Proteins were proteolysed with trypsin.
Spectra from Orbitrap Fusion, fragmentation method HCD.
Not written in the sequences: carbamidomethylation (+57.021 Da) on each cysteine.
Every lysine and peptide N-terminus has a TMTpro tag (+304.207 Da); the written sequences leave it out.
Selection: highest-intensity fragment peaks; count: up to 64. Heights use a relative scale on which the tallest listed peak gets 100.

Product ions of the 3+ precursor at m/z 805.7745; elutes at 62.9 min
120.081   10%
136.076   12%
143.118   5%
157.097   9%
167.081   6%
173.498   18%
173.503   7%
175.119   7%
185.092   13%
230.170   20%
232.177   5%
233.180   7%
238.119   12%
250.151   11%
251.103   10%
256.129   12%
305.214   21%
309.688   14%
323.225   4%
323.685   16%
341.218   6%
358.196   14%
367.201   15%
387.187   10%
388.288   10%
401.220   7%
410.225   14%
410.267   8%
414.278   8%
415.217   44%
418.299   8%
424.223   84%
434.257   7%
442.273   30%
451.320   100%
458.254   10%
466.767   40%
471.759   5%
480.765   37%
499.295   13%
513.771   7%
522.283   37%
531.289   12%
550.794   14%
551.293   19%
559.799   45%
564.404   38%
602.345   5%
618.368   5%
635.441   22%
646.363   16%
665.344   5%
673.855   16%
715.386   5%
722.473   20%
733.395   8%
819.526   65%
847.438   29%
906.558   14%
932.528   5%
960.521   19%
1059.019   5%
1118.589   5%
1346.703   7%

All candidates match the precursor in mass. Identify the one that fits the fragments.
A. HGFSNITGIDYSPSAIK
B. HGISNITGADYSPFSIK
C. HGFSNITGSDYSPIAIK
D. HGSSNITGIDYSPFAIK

HGFSNITGIDYSPSAIK, labeled A. b and y ions matched: 23 for A, 5 for B, 17 for C and 6 for D.

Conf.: very high
Peak labels:
451.32 → y1+
424.22 → b5++
819.53 → y5+
559.80 → b8++
415.22 → b5-H2O++
564.40 → y2+
480.77 → b6++
522.28 → b7-H2O++
442.27 → b1+
847.44 → b5+
635.44 → y3+
305.21 → tag ion
722.47 → y4+
551.29 → b8-H2O++ 13C
960.52 → b6+
646.36 → b3+
673.86 → b10++
323.69 → b3++
367.20 → b4++
550.79 → b8-H2O++
358.20 → b4-H2O++
906.56 → y6+
499.30 → b2+
185.09 → int SP
256.13 → int PSA
238.12 → int PSA-H2O
136.08 → Imm-Y
531.29 → b7++
250.15 → b2++
387.19 → int TGID
120.08 → Imm-F
251.10 → int YS
157.10 → int SP-CO
733.40 → b4+
410.27 → y5++
414.28 → a1+
1346.70 → b10+
167.08 → int SP-H2O
1118.59 → b8+
618.37 → a3+
665.34 → b10-NH3++
471.76 → b6-H2O++
932.53 → a6+
715.39 → b4-H2O+